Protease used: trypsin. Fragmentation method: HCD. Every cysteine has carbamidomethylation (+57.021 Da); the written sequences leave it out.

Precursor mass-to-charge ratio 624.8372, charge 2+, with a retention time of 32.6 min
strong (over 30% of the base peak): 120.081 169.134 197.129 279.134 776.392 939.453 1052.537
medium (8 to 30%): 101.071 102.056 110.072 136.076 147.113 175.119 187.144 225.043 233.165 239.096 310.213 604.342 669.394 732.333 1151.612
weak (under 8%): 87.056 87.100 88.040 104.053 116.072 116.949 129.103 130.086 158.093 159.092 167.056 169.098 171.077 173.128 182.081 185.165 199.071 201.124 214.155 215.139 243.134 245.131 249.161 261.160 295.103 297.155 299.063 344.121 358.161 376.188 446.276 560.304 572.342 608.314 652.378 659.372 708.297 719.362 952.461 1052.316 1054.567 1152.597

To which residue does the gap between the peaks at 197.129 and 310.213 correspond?
They sit 113.084 apart, and that matches leucine or isoleucine (L/I) (residue mass 113.084).

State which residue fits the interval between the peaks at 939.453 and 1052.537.
A residue mass of 113.084, that of leucine or isoleucine (L/I), matches the observed gap of 113.084.

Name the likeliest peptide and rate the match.
PVLYGDNTTLR
Posterior probability: 0.99

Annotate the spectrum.
immonium N (87.056), immonium D (88.040), immonium Y (136.076), y1-NH3 (158.093), a2 (169.134), y1 (175.119), internal TL-CO (187.144), b2 (197.129), internal TL (215.139), b3 (310.213), y5 (604.342), y7 (776.392), y8 (939.453), y9 (1052.537), y10 (1151.612)

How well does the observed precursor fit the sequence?
The calculated value is m/z 624.8328, and the resulting error is +7.1 ppm.

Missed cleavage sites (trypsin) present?
Zero.

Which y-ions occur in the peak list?
y1, y5, y7, y8, y9 and y10.

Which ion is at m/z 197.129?
The peak at m/z 197.129 is assigned to b2, which represents the first 2 residues (PV), charge 1+.